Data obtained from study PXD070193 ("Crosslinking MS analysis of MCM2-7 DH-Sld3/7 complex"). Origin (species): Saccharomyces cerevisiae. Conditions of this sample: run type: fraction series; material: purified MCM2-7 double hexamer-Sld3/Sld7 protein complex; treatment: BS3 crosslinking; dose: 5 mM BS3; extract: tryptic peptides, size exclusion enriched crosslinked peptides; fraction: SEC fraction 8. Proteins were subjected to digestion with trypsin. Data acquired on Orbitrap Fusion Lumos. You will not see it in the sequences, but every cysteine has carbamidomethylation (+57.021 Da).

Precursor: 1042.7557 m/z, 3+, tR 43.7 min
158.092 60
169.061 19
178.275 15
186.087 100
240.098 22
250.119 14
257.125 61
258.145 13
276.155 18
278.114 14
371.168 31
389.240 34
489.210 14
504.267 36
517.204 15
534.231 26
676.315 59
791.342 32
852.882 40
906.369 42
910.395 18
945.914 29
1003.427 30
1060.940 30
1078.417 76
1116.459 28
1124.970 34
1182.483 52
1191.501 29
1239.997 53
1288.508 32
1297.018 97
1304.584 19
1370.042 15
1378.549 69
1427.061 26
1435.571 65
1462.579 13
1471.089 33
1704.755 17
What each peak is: y2 +EK = 276.155, y3 +L = 389.240, y4 +D = 504.267, y6 +GD = 676.315, y7 +D = 791.342, y8 +D = 906.369, y10 +GD = 1078.417, y11 +L = 1191.501, y12 +L = 1304.584, y15 +ERD = 1704.755, y15(2+) = 852.882, y16(2+) +D = 910.395, y17(2+) +A = 945.914, y18(2+) +D = 1003.427, y19(2+) +D = 1060.940, y20(2+) +Q = 1124.970, y21(2+) +D = 1182.483, y22(2+) +D = 1239.997, y23(2+) +N = 1297.018, y24(2+) +Y = 1378.549, y25(2+) +N = 1435.571, y26(2+) +A = 1471.089, b2 +NA = 186.087, b3 +A = 257.125, b4 +N = 371.168, b5 +Y = 534.231, y2-H2O = 258.145, y20-NH3(2+) = 1116.459, y23-NH3(2+) = 1288.508, y24-NH3(2+) = 1370.042, y25-NH3(2+) = 1427.061, y26-NH3(2+) = 1462.579, b2-NH3 = 169.061, b3-NH3 = 240.098, b5-NH3 = 517.204, a2 = 158.092, int(NY-CO) = 250.119, int(NY) = 278.114
Hits:
1. NAANYNDDQDDADERDLLGDDDGDDLEK, probability 0.99
Theoretical neutral mass: 3125.2453 Da
Mass error: -0.0 ppm
From protein: DNA replication licensing factor MCM3 (MCM3, P24279)
Position in protein: 52-79
Protein's organism: Saccharomyces cerevisiae
Peptide ends: one end was not made by the enzyme
Order taken from the database: N1-A2, E14-D16, G19-D20, G23-D24, E27-K28